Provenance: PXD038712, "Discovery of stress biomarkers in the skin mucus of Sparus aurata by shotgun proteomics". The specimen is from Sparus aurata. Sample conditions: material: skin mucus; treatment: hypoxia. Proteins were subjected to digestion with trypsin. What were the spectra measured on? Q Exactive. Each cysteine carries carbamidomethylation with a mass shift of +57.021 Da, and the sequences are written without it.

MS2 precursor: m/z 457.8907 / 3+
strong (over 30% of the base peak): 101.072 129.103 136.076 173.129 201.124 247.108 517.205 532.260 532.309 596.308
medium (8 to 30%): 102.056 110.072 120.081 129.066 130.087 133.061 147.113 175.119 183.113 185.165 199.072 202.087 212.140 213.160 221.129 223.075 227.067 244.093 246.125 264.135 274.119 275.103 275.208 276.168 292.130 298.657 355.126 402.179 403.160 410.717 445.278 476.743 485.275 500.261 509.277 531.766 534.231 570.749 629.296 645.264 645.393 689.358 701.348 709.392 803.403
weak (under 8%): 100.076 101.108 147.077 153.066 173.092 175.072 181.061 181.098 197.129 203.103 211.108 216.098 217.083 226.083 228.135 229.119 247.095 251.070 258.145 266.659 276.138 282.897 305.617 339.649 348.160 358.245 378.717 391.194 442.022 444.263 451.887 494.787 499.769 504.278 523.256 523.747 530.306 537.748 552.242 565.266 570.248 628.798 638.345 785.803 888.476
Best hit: QYQDQLSSM[Oxidation]KK - near certain, 99%
Modifications: oxidation on M9 | Elemental formula: C57H94N16O21S | Monoisotopic mass: 1370.6500 Da | Precursor error: +0.2 ppm | Share of listed intensity explained: 47% | Bonds covered: 7 of 10 | From protein: POF1B helix-loop-helix domain-containing protein (pof1b, A0A671VND1) | Species: Sparus aurata | Measured neutral mass: 1370.650 Da | Order not shown by the fragments: Q1-Y2, D4-Q5, S8-M9
Peak assignments:
- 596.308: y(5)
- 136.076: Imm-Y
- 101.072: a(1)
- 129.103: y(1)-H2O
- 532.309: y(5)-CH4SO
- 517.205: b(4)-H2O
- 532.260: y(9)-NH3^2
- 645.264: b(5)-H2O
- 147.113: y(1)
- 709.392: y(6)
- 275.103: b(2)-NH3
- 410.717: y(7)-NH3^2
- 130.087: y(1)-NH3
- 509.277: y(4)
- 274.119: b(2)-H2O
- 298.657: y(5)^2
- 645.393: y(6)-CH4SO
- 275.208: y(2)
- 403.160: b(3)-NH3
- 402.179: b(3)-H2O
- 476.743: y(8)^2
- 292.130: b(2)
- 445.278: y(4)-CH4SO
- 531.766: y(9)-H2O^2
- 264.135: a(2)
- 101.108: Imm-K
- 451.887: precursor-H2O^3
- 358.245: y(3)-CH4SO
- 888.476: y(8)-CH4SO
- 266.659: y(5)-CH4SO^2